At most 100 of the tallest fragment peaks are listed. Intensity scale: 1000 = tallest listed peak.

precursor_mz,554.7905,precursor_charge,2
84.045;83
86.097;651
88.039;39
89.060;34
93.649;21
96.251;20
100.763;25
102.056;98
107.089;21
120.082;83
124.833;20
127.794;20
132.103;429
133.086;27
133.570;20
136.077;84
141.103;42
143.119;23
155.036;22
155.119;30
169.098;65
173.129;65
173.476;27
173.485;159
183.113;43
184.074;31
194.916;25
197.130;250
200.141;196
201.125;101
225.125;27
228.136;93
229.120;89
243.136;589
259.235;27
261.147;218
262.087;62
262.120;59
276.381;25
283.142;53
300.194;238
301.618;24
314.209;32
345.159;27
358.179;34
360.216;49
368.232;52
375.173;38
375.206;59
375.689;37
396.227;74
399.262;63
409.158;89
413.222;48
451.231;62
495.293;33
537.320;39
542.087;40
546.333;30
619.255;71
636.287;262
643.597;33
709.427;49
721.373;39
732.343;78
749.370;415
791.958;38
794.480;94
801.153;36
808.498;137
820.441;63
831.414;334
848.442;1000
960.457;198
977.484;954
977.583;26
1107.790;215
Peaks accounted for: [(848.442, "b7"), (977.484, "b8"), (86.097, "immonium L/I"), (243.136, "y2-H2O"), (132.103, "y1"), (749.370, "b6"), (831.414, "b7-NH3"), (636.287, "b5"), (261.147, "y2"), (960.457, "b8-NH3"), (200.141, "a2"), (201.125, "VE-CO internal"), (102.056, "immonium E"), (228.136, "b2"), (229.120, "VE internal"), (409.158, "FNM[Oxidation] internal"), (120.082, "immonium F"), (84.045, "immonium E-H2O"), (732.343, "b6-NH3"), (619.255, "b5-NH3"), (820.441, "a7"), (262.087, "NM[Oxidation] internal"), (375.206, "b3"), (262.120, "FN internal"), (360.216, "y3"), (721.373, "a6"), (375.173, "NM[Oxidation]I internal"), (358.179, "b3-NH3")]
Plausible peptides:
- NLFNM[Oxidation]IVEI (high, 99%)
Elemental formula: C50H81N11O15S; Precursor error: +2.7 ppm; Bonds covered: 6 of 8; Neutral mass: 1107.566 Da

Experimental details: Sample source (organism): Homo sapiens. Conditions of this sample: run type: fraction series; strain: SK-N-MC expressing HLA-A*02:01; material: cells; health: Ewing sarcoma; treatment: untreated; extract: HLA class I peptides (bb7.2 immunoprecipitation); fraction: 8. Protease: none. MS used: Orbitrap Fusion.